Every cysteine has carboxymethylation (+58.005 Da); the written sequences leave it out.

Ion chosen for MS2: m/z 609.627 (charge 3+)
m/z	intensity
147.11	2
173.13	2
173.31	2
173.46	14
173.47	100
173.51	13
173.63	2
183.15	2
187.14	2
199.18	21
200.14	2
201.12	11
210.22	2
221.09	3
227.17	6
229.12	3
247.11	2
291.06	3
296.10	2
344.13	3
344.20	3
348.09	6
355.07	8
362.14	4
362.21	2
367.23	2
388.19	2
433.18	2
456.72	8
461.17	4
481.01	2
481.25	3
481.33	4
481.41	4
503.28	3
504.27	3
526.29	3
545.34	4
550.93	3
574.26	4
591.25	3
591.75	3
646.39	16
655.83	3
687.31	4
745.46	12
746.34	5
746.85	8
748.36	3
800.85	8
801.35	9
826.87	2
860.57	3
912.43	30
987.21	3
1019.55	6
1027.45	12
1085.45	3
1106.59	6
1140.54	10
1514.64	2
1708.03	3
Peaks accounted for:
147.11 y1 +K
526.29 y4 +HLE
687.31 y5 +C
912.43 y7 +PQ
456.72 y7^2
1027.45 y8 +D
1140.54 y9 +L
655.83 y11^2 +GL
800.85 y13^2 +CE
227.17 b2 +LL
388.19 b3 +C
574.26 b5 +EG
199.18 a2
348.09 int CEG
461.17 int LCEG
801.35 y13^2 iso1
Leading candidate: LLCEGLLDPQCHLEK (very high)
Modifications: only the fixed ones; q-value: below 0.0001; Measured neutral mass: 1825.859 Da; Residues the ladder does not order: P9-Q10, H12-E14

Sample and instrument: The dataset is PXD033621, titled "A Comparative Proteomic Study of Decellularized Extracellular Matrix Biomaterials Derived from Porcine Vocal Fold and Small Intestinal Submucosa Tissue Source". Sample source (organism): Sus scrofa. Recorded for this sample: material: vocal fold; treatment: native (not decellularized). Proteins were proteolysed with trypsin. The data come from Orbitrap Fusion.